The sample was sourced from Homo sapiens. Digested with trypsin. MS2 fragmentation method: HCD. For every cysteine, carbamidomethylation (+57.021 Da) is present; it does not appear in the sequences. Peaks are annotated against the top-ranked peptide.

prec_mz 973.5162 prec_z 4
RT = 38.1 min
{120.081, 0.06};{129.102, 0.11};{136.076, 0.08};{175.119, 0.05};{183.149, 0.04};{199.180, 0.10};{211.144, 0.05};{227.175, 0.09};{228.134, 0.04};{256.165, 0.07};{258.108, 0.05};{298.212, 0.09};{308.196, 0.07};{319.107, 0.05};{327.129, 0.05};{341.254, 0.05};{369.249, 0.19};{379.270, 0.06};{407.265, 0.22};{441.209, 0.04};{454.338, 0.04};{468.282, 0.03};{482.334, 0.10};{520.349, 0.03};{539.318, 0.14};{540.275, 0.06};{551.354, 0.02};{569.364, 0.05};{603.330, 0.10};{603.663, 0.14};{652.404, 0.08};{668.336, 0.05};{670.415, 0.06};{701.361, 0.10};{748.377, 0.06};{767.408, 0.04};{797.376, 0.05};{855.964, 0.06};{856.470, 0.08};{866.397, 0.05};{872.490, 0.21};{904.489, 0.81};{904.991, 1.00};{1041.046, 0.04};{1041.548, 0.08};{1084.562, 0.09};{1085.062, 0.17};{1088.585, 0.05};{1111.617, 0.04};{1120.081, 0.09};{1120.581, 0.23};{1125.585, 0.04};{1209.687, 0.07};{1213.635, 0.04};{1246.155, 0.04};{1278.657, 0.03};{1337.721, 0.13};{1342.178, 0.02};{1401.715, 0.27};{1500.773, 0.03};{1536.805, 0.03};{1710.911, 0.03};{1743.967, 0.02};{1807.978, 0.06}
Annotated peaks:
175.119,y1
748.377,y7
1401.715,y13
701.361,y13++
1500.773,y14
1710.911,y16
855.964,y16++
1807.978,y17
904.489,y17++
603.330,y17+++
1041.046,y19++
1084.562,y20++
1120.081,y21++
227.175,b2
298.212,b3
369.249,b4
482.334,b5
569.364,b6
670.415,b7
1209.687,b12
1337.721,y13-CH4SO
1743.967,y17-CH4SO
872.490,y17-CH4SO++
551.354,b6-H2O
652.404,b7-H2O
199.180,a2
341.254,a4
454.338,a5
183.149,int LP-CO
211.144,int LP
228.134,int QV
256.165,int IAA
258.108,int QE
308.196,int LPP
319.107,int ASC
407.265,int PPLV
441.209,int PSQQ
539.318,int PAIKE
540.275,int PSQQV
668.336,int PSQQVQ
603.663,y17+++ isotope
856.470,y16++ isotope
904.991,y17++ isotope
1041.548,y19++ isotope
1085.062,y20++ isotope
1120.581,y21++ isotope
First choice: LIAALSTPSQQVQESVASCLPPLVPAIKEDAGGM[+15.9949]IQR (very likely, 90%)
Modified residues: oxidation on M34
Molecular formula: C168H284N46O55S2
Theoretical neutral mass: 3890.0282 Da
Explained intensity: 87%
Bond coverage: 16 of 36
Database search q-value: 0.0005
Source protein: Stalled ribosome sensor GCN1 (GCN1, Q92616)
Position in protein: 1344-1380
Species: Homo sapiens
Neutral mass: 3890.036 Da